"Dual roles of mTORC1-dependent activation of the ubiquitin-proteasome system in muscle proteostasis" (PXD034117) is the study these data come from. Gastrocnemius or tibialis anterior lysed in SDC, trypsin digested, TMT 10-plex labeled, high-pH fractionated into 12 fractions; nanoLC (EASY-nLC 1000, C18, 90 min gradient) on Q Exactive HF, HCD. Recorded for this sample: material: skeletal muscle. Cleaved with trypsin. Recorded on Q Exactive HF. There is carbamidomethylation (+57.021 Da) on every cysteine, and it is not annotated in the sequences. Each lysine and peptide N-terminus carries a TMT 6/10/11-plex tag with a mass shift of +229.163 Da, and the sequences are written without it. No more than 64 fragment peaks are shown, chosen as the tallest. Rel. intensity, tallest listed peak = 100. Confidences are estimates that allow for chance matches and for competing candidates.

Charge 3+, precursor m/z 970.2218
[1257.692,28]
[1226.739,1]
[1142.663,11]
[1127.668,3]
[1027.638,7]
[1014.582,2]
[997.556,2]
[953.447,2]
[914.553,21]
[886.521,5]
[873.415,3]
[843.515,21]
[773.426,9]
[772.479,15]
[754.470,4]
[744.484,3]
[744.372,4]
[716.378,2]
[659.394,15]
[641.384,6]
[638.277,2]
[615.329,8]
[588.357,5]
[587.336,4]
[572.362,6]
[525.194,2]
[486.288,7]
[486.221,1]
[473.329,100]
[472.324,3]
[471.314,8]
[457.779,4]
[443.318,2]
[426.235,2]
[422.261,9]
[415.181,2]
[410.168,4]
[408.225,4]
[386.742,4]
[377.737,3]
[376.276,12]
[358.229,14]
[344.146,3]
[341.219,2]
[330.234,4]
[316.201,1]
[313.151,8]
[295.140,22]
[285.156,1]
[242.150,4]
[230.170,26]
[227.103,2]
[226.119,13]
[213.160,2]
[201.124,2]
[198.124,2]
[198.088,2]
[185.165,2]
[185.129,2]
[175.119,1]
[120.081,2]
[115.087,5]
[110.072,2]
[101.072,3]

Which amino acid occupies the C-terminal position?
It is lysine (K).

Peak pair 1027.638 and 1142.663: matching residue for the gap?
Gap: 115.025 | Match: aspartate (D) | Residue mass: 115.027

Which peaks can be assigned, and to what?
473.329  y2
1257.692  b11
230.170  cleaved tag
295.140  int PQS-H2O
843.515  b7
914.553  b8
659.394  b5
772.479  b6
358.229  b2
226.119  int PQ
376.276  y1
1142.663  b10
313.151  int PQS
471.314  b3
1027.638  b9
641.384  b5-H2O
572.362  b4
886.521  y6
588.357  y3
330.234  a2
754.470  b6-H2O
242.150  int LQ
744.484  a6
101.072  immonium Q
344.146  int LDD
1127.668  y8
198.124  int PQ-CO
201.124  int SI
1014.582  y7
443.318  a3
185.165  int IV-CO
426.235  int PQSI
341.219  int VLQ
213.160  int IV
415.181  int ALDD
997.556  y7-NH3
185.129  int AI
1226.739  y9

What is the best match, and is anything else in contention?
GAITSIAALDDPQSIVLQLGQDPK - 99%